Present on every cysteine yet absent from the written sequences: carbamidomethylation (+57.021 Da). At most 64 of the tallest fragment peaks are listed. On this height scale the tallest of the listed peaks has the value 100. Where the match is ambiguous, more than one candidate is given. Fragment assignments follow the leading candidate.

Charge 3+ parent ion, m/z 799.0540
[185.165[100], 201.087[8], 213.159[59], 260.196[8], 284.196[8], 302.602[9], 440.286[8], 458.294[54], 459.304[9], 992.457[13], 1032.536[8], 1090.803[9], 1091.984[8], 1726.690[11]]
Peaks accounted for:
m/z 185.165: a2
m/z 201.087: int(AE)
m/z 213.159: b2
m/z 260.196: y2
m/z 284.196: b3
m/z 440.286: y4-H2O
m/z 458.294: y4
m/z 1091.984: y19²⁺
Ranked matches: {"VLAEYDGDRALCGEAWMPTLK": "probable"}
Formula: C105H163N27O33S2
Matched intensity: 81%
Cleavages seen: 4 of 20
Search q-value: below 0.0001
Measured neutral mass: 2394.140 Da

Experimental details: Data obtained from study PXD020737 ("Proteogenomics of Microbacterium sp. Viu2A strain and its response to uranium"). Sample origin: Microbacterium sp. Recorded for this sample: strain: Viu2A. Cleavage enzyme: trypsin. Acquisition was done on Q Exactive HF.